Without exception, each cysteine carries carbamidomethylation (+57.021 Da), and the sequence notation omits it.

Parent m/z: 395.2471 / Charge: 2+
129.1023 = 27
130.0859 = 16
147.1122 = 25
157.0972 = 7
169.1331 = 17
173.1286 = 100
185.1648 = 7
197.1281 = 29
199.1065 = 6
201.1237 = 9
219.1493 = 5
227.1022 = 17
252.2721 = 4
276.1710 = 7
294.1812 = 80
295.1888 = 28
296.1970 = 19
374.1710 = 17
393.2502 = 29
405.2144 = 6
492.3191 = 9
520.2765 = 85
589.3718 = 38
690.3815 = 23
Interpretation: SIPVVFK (confidence 0.99)
Mods: none
Monoisotopic mass: 788.4796 Da
Mass error: +0.0 ppm
Explained intensity: 71%
Backbone bonds with an ion: 5 of 6
Source protein: DnaJ heat shock protein family (Hsp40) member B1 (DNAJB1, A0A8C0PGB1)
Location: 280-286
Precursor neutral mass: 788.480 Da
Order taken from the database: S1-I2
Interpreted peaks:
ion	m/z
a2	173.1286
y2	294.1812
y5	589.3718
int. PV	197.1281
y3	393.2502
y5(2+)	295.1888
y1-H2O	129.1023
y1	147.1122
int. PVV	296.1970
int. PV-CO	169.1331
y1-NH3	130.0859
y4	492.3191
b2	201.1237
y2-H2O	276.1710

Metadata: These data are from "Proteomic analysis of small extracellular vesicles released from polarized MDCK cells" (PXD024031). The sample comes from Canis lupus familiaris. Experimental condition: strain: MDCK; material: small extracellular vesicles (100,000 g pellet) from conditioned medium; medium: culture medium without fetal bovine serum. Cleaved with trypsin. Recorded on Q Exactive.